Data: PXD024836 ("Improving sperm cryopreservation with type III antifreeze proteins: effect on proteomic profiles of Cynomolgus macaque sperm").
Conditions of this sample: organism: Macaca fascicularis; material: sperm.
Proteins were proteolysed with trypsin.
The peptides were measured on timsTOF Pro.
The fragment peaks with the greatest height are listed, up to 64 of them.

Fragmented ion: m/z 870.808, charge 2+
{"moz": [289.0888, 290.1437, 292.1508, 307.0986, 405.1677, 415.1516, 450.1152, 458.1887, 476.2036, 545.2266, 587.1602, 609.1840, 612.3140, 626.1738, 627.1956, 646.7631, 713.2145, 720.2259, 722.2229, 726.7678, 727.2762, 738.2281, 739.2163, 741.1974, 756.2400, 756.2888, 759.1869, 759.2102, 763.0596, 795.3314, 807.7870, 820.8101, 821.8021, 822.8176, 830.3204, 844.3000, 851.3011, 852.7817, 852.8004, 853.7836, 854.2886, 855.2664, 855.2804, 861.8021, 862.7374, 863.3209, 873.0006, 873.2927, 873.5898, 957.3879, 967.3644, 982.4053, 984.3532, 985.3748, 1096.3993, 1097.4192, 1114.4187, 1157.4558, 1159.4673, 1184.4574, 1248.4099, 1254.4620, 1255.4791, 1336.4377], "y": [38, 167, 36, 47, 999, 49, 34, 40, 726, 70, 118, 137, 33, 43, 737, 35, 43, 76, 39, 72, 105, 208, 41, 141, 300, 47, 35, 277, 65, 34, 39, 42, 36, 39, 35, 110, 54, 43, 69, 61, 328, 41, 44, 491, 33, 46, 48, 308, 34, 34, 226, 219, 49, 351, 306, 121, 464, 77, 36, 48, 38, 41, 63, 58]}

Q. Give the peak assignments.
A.
y2	290.1437
y3	405.1677
y4-18	458.1887
y4	476.2036
b4	587.1602
y5-18	609.1840
b5-18	626.1738
y5	627.1956
y6-18	738.2281
y6-17	739.2163
b6-18	741.1974
y6	756.2400
b6	759.2102
y7-18	851.3011
b7-18	854.2886
parent-18(2+)	861.8021
b8-18	967.3644
y8	982.4053
b8	985.3748
b9-18	1096.3993
y9	1097.4192
b9	1114.4187
b11	1336.4377

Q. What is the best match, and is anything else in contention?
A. {"EC(cam)C(cam)HGDLLEC(triox)ADDR": 0.90}

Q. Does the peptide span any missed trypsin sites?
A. Zero missed sites.

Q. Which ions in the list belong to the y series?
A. y2, y3, y4, y5, y6, y8 and y9.

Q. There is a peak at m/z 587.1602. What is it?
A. m/z 587.1602 is labelled b4, which refers to the first 4 residues (ECCH), charge 1+.